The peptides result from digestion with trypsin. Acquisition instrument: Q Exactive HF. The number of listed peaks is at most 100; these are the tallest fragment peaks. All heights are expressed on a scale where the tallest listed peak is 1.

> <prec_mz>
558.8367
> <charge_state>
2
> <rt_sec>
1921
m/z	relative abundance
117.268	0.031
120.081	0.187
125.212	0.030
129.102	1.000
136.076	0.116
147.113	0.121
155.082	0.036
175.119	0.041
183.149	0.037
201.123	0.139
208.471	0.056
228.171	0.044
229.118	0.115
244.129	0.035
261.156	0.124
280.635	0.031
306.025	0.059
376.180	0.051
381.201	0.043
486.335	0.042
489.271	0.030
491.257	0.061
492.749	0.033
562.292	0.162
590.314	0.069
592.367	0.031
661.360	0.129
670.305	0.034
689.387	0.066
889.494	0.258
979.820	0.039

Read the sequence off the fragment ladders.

The precursor ion (m/z 558.8367, charge 2+) has a neutral mass of 1115.659 Da.

We read the y series from the C-terminus, starting from water plus a proton (19.018):
y1 147.113: +128.095 = K
y ion 261.156: +114.043 = a gap consistent with N, or G + G
y ion 376.180: +115.024 = D
y ion 489.271: +113.091 = L/I
y ion 590.314: +101.043 = T
y ion 689.387: +99.073 = V
y ion 889.494: +200.107 = maybe L/I + S, or T + V; order not shown
Subtract the last y ion from the whole peptide (MH+): 227.17 = maybe K + V; order not shown

Together the steps give <227.17><200.107>VTLD<114.043>K, with each open stretch written as its mass. Mass does not tell L from I, so L stands for either.

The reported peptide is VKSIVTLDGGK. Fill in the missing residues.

227.17: VK, 227.163 by calculation
200.107: SI, 200.116 by calculation
114.043: GG, 114.043 by calculation
Calculated mass 1115.655 Da; observed 1115.659 Da.

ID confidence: 99%
Peak assignments:
129.102  y1-H2O
147.113  y1
228.171  b2
244.129  y3-NH3
261.156  y3
376.180  y4
489.271  y5
590.314  y6
689.387  y7
889.494  y9